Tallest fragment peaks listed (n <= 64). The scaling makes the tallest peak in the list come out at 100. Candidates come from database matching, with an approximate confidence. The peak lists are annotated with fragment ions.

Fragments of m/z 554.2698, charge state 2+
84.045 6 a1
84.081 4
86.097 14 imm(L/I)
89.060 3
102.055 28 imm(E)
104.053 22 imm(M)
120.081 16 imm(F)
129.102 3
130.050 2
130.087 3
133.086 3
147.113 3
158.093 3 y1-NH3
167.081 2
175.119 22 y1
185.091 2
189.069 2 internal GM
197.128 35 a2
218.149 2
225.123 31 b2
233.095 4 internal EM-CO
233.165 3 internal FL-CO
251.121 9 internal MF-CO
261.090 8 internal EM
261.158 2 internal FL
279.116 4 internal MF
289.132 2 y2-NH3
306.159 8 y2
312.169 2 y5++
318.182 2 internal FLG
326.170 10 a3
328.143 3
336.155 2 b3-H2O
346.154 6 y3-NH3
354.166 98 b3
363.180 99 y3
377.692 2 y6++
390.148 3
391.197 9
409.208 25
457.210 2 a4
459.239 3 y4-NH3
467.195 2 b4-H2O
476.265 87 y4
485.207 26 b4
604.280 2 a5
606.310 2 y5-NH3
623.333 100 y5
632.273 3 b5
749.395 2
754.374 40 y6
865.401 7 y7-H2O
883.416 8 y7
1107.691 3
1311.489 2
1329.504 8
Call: (pyro)-QLEMFLGMR
Confidence: 99%
Modified residues: cyclisation to pyroglutamate on the N-terminus | Formula: C49H78N12O13S2 | Mass error: -0.2 ppm | Matched intensity: 90% | Cleavages seen: 7 of 8 | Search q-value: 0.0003

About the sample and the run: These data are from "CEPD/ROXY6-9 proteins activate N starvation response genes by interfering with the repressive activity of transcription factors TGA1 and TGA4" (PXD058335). The sample was sourced from Arabidopsis thaliana. Conditions of this sample: strain: Col-0; material: root; treatment: biotin 150 µM, 1 h; extract: streptavidin pull-down of biotinylated proteins. The proteins were cleaved with trypsin. Spectrometer: Q Exactive HF. Charge deconvolution was applied to those fragments whose charge was readable.